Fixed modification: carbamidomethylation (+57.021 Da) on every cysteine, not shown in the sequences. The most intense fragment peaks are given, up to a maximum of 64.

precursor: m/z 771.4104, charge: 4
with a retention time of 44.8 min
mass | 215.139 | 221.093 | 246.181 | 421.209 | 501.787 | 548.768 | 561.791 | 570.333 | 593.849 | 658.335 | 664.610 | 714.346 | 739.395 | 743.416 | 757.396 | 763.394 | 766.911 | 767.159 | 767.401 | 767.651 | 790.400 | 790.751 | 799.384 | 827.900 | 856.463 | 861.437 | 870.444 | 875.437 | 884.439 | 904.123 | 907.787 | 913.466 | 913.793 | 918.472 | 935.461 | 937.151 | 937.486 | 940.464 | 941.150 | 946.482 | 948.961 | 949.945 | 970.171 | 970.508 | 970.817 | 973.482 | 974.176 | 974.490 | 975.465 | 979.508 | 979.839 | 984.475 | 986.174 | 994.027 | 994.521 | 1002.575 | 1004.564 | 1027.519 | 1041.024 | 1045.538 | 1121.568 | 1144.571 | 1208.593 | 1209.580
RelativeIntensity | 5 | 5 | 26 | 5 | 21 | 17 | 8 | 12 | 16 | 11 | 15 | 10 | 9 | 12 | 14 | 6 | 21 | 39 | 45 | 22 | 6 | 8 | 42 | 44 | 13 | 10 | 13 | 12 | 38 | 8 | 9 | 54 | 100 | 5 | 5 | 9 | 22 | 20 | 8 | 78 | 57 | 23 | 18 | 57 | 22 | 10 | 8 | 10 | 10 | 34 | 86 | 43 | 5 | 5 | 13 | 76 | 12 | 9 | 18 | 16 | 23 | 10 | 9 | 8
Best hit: EALDREPERPAAFDGLEALPQRFEVVK (highly likely)
Calculated monoisotopic mass: 3081.5883 Da
Precursor mass error: +7.8 ppm
Intensity explained: 65%
Bond coverage: 12 of 26
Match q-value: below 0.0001
Fragment assignments:
m/z 246.181: y2+
m/z 501.787: y8++
m/z 548.768: b9++
m/z 593.849: y10++
m/z 658.335: PQRFE internal
m/z 714.346: b6+
m/z 743.416: y13++
m/z 757.396: PQRFEV internal
m/z 766.911: precursor-H2O++++
m/z 767.159: precursor-NH3++++
m/z 799.384: b14++
m/z 827.900: b15++
m/z 870.444: b23+++
m/z 875.437: b16-H2O++
m/z 884.439: b16++
m/z 913.466: b24+++
m/z 913.793: b24+++ isotope
m/z 946.482: b25+++
m/z 948.961: b17++
m/z 975.465: b18-H2O++
m/z 979.508: b26+++
m/z 979.839: b26+++ isotope
m/z 984.475: b18++
m/z 994.027: y18++
m/z 1002.575: y8+
m/z 1041.024: b19++
m/z 1144.571: b21-H2O++

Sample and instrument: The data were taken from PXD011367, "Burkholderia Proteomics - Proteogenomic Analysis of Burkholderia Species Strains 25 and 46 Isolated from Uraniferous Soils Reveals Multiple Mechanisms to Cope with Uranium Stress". Sample organism: Burkholderia sp. H5.7(2011). The sample: strain: SRS-46; genome: SAMN08567954; material: cells; treatment: untreated (no uranium); dose: 0 µM uranium; time: 1 day; medium: 4 M medium with 0.04% yeast extract. Digestion protease: trypsin. Instrument for these spectra: Q Exactive.